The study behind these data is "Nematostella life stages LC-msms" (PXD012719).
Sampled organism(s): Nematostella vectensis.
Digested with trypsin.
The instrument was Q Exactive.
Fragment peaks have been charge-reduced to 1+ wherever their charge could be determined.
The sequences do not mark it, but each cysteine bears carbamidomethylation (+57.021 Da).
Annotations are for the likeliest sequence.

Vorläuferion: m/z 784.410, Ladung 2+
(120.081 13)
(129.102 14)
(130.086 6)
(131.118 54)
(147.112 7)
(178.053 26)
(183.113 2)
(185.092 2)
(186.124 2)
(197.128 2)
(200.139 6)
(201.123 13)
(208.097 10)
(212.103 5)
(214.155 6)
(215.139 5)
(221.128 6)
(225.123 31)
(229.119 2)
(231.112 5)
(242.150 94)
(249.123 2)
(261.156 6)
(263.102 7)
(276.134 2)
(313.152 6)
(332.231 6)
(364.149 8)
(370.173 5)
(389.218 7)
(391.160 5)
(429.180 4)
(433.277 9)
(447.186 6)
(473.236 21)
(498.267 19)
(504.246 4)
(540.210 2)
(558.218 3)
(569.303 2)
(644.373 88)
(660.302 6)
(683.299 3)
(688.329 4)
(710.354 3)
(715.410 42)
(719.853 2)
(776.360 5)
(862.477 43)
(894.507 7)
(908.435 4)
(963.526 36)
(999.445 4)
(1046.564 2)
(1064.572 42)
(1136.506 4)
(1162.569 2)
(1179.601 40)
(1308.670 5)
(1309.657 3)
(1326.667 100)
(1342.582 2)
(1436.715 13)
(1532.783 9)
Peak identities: y1 at 147.112; y3 at 332.231; y4 at 433.277; y6 at 644.373; y7 at 715.410; y8 at 862.477; y9 at 963.526; y10 at 1064.572; y11 at 1179.601; y12 at 1326.667; b2 at 242.150; b3 at 389.218; b4 at 504.246; y1-H2O at 129.102; y1-NH3 at 130.086; y10-H2O at 1046.564; y11-NH3 at 1162.569; y13-H2O at 1436.715; b2-NH3 at 225.123; b6-H2O at 688.329; a2 at 214.155; internal-GK at 186.124; internal-PN at 212.103; internal-TF-CO at 221.128; internal-TF-H2O at 231.112; internal-TF at 249.123; internal-FD at 263.102; internal-QF at 276.134; internal-PNT at 313.152; internal-FDT at 364.149; internal-PNTG at 370.173; internal-QFD at 391.160; internal-PNTGK at 498.267; F immonium at 120.081
Possible peptides:
1) LQFDTTFAPNTGKK, 99%
PTMs: none
Chemical formula: C71H110N18O22
Calculated mass: 1566.8042 Da
Matched intensity: 75%
Protein's organism: Nematostella vectensis